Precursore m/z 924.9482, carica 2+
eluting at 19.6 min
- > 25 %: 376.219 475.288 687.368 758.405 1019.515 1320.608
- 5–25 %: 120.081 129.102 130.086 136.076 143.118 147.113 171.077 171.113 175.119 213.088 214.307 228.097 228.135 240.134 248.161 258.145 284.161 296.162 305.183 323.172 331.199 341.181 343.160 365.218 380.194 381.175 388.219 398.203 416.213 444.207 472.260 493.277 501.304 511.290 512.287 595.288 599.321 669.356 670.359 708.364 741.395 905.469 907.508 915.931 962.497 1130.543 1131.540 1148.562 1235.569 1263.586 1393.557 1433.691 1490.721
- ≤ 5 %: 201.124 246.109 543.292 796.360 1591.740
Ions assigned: 147.113 is y1+; 248.161 is y2+; 305.183 is y3+; 376.219 is y4+; 475.288 is y5+; 687.368 is y7+; 758.405 is y8+; 905.469 is y9+; 962.497 is y10+; 1019.515 is y11+; 1148.562 is y12+; 1263.586 is y13+; 1320.608 is y14+; 1433.691 is y15+; 1490.721 is y16+; 171.113 is b2+; 258.145 is b3+; 416.213 is b5+; 129.102 is y1-H2O+; 130.086 is y1-NH3+; 669.356 is y7-H2O+; 1130.543 is y12-H2O+; 1131.540 is y12-NH3+; 240.134 is b3-H2O+; 341.181 is b4-H2O+; 398.203 is b5-H2O+; 511.290 is b6-H2O+; 143.118 is a2+; 388.219 is a5+; 201.124 is internal-LS; 213.088 is internal-PD; 228.097 is internal-STG-H2O; 228.135 is internal-GLG; 246.109 is internal-STG; 343.160 is internal-GLGD; 120.081 is Imm-F
Rank 1: GLSTGLGDEGGFAPDVAGTK
Conf.: secure
Other contenders: n/a
PTMs: none; Elemental formula: C79H125N21O30; Monoisotopic mass: 1847.8901 Da; Explained intensity: 75%; Bonds covered: 17 of 19; Neutral mass: 1847.882 Da

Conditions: The digestion used trypsin. Instrument: Q Exactive HF (fragmentation by HCD).